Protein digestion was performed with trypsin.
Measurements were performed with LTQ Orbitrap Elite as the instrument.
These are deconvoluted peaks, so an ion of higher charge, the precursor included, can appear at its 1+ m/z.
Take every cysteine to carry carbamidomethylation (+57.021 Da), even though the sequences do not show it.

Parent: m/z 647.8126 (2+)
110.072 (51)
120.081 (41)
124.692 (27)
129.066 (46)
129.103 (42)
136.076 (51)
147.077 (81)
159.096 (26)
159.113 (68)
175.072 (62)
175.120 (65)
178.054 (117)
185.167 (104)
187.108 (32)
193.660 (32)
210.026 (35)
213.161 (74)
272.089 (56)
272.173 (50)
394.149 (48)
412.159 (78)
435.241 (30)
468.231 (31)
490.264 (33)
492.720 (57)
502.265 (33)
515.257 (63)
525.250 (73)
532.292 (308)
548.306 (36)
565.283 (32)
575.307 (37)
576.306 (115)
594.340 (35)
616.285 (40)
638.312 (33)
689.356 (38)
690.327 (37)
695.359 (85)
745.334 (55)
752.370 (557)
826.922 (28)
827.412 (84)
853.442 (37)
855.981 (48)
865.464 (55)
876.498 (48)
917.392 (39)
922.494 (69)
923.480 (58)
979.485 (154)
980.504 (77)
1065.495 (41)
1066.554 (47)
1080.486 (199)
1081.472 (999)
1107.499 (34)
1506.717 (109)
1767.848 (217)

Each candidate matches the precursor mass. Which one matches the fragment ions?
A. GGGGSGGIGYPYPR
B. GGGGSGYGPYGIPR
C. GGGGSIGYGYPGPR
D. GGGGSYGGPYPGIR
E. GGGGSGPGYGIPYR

Answer: A
Matching b and y ions: 8 for A, 4 for B, 3 for C, 2 for D and 4 for E.

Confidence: 0.99
Assignments: 175.120 y1; 272.173 y2; 435.241 y3; 532.292 y4; 695.359 y5; 752.370 y6; 865.464 y7; 922.494 y8; 490.264 y9(2+); 1066.554 y10; 515.257 y4-NH3; 412.159 b7-H2O; 525.250 b8-H2O; 745.334 b10-H2O; 136.076 imm. Y